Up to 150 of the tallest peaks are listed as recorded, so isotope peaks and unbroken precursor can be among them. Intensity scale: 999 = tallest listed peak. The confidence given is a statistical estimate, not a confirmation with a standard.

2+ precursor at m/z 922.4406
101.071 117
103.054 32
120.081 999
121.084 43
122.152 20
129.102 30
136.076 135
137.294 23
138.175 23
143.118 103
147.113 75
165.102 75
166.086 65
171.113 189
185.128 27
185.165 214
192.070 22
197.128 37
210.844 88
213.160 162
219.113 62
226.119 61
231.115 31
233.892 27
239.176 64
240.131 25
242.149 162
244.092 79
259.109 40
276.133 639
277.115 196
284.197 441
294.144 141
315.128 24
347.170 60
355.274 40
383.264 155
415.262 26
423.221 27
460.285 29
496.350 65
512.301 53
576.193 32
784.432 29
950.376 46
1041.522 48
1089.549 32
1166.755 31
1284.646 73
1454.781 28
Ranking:
- GILVLEGDYEAGDAFQF: 0.90
Modifications: none | Molecular formula: C85H122N18O28 | Monoisotopic mass: 1842.8676 Da | Cleavages seen: 7 of 16 | Organism: Bacillus subtilis | Neutral mass: 1842.867 Da
Explained peaks: 120.081 (immonium F), 276.133 (y2-H2O), 284.197 (b3), 185.165 (int LV-CO), 277.115 (y2-NH3), 171.113 (b2), 213.160 (int LV), 383.264 (b4), 294.144 (y2), 136.076 (immonium Y), 101.071 (immonium Q), 143.118 (a2), 244.092 (int AGD), 496.350 (b5), 166.086 (y1), 219.113 (int AF), 347.170 (int AFQ), 121.084 (immonium F+i), 1089.549 (b10), 315.128 (int AGDA)

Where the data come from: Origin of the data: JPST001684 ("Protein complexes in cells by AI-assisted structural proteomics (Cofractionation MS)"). The sample was taken from Bacillus subtilis subsp. subtilis str. 168. Conditions of this sample: strain: 168. The peptides come from proteins digested with trypsin. Source instrument: Q Exactive.